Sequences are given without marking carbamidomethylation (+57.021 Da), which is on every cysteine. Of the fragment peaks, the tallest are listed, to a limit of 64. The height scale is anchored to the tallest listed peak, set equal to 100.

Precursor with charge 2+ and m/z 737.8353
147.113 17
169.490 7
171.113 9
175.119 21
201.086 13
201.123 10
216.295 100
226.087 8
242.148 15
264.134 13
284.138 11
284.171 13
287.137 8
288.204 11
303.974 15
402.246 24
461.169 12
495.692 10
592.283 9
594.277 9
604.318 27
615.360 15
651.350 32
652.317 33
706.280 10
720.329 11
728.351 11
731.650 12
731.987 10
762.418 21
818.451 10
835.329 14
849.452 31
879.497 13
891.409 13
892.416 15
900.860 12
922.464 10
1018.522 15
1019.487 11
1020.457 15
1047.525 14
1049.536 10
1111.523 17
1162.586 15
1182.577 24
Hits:
  EAYDM[Oxidation]SFNVNLR, 99%
Mods: oxidation on M5; Formula: C63H95N17O22S; Calculated monoisotopic mass: 1473.6558 Da; Precursor error: +0.1 ppm; Explained intensity: 24%; From protein: L-xylulose reductase (DCXR, A5PJR3); Residues: 98-109; Taxon: Bos taurus; Precursor neutral mass: 1473.656 Da; Stretches of unproven order: E1-A2, D4-M5, N8-V9
Annotated peaks: y7 = 849.452, y3 = 402.246, y1 = 175.119, y6 = 762.418, y9 = 1111.523, y5 = 615.360, y9-CH4SO = 1047.525, b2 = 201.086, b4-H2O = 461.169, y2 = 288.204

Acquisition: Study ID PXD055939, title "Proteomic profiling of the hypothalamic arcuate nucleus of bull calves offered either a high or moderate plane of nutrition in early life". Organism of origin: Bos taurus. Experimental condition: material: hypothalamic arcuate nucleus. The protein sample was treated with trypsin for digestion. Which instrument and fragmentation? Q Exactive HF and HCD.